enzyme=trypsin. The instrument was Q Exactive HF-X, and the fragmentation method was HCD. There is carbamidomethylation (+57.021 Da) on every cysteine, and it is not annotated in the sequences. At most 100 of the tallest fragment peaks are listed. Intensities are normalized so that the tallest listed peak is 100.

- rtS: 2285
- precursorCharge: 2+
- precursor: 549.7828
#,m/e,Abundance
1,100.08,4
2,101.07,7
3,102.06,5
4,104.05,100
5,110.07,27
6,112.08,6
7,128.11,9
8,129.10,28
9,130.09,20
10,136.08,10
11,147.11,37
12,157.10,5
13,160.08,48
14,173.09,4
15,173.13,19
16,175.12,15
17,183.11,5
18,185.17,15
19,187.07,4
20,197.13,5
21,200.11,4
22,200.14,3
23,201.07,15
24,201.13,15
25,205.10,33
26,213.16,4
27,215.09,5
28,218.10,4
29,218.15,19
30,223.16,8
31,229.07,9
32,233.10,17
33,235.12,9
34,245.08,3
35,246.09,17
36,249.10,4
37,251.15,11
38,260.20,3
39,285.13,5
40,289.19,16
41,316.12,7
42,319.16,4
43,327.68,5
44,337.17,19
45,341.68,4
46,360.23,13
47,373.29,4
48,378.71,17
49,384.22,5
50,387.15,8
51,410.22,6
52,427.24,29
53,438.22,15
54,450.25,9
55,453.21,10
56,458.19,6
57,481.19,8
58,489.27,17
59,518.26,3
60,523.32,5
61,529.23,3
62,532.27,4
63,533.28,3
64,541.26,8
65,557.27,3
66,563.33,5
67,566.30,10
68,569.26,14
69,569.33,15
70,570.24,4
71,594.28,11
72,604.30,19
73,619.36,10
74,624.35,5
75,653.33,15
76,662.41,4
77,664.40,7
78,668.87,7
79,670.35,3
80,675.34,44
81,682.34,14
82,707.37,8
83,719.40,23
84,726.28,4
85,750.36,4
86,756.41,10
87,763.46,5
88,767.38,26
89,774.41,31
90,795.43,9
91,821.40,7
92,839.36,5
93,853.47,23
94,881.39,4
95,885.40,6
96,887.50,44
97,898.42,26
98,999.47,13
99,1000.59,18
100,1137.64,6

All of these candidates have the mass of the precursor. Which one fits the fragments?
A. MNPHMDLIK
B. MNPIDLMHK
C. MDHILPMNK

It is A, MNPHMDLIK.

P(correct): 99%
Fragment ions:
* 147.11 = y1 +K
* 260.20 = y2 +I
* 373.29 = y3 +L
* 619.36 = y5 +MD
* 756.41 = y6 +H
* 378.71 = y6²⁺
* 853.47 = y7 +P
* 427.24 = y7²⁺
* 246.09 = b2 +MN
* 726.28 = b6
* 839.36 = b7 +L
* 129.10 = y1-H2O
* 130.09 = y1-NH3
* 229.07 = b2-NH3
* 218.10 = a2
* 541.26 = precursor-NH3²⁺
* 481.19 = internal-PHMD
* 594.28 = internal-PHMDL
* 707.37 = internal-PHMDLI
* 104.05 = Imm-M
* 110.07 = Imm-H